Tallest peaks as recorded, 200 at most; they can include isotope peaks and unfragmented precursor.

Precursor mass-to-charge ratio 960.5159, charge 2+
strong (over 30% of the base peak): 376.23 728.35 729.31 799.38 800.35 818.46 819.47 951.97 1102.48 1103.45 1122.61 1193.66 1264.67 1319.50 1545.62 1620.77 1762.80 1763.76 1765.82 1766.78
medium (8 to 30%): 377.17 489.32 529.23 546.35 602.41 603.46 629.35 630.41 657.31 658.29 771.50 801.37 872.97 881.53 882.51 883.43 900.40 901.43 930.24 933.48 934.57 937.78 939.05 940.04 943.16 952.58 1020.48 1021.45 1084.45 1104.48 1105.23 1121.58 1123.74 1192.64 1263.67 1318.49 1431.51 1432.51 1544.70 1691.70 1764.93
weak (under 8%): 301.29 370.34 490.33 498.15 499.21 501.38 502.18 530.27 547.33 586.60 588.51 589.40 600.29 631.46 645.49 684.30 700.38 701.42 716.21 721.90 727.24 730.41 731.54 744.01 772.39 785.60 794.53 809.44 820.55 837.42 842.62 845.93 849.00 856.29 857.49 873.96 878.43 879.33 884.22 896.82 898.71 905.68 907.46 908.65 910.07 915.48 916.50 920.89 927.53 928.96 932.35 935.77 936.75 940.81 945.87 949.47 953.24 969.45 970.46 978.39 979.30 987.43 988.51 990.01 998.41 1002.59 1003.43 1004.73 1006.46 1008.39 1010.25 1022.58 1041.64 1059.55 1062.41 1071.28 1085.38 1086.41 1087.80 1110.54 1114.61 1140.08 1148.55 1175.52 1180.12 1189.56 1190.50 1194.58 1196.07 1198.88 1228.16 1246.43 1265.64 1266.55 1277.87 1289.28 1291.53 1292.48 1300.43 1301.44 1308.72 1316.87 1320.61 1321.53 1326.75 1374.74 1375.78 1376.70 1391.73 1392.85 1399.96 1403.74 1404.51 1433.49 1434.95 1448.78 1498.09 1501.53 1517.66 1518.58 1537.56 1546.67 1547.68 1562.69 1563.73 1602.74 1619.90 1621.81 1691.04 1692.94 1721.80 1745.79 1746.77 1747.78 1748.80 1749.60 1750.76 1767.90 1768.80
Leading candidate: (tmt)-AC(nem)QAATSDSELLK(tmt), firm
PTMs: a TMT 6/10/11-plex tag on the N-terminus, N-ethylmaleimide on C2 and a TMT 6/10/11-plex tag on K13
Precursor mass error: +5.0 ppm
Explained intensity: 34%
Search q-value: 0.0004
Protein's organism: Mus musculus
Order taken from the database: A1-C2
Annotated peaks:
376.23,y1
377.17,y1 isotope
489.32,y2
490.33,y2 isotope
529.23,b2
602.41,y3
629.35,a3
657.31,b3
658.29,b3 isotope
700.38,a4
728.35,b4
731.54,y4
799.38,b5
800.35,b5 isotope
818.46,y5
883.43,b6-NH3
900.40,b6
915.48,y6-H2O
916.50,y6-NH3
933.48,y6
969.45,b7-H2O
987.43,b7
988.51,b7 isotope
1002.59,y7-H2O
1020.48,y7
1021.45,y7 isotope
1084.45,b8-H2O
1102.48,b8
1121.58,y8
1189.56,b9
1192.64,y9
1263.67,y10
1318.49,b10
1374.74,y11-NH3
1391.73,y11
1392.85,y11 isotope
1431.51,b11
1544.70,b12
1602.74,y12-NH3

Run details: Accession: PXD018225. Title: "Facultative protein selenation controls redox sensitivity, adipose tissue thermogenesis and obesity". The sample originates from Mus musculus. The peptides come from proteins digested with trypsin. Instrument = LTQ Orbitrap Velos; fragmentation = CID. Fragments were measured at unit resolution, so match them within 0.5 m/z.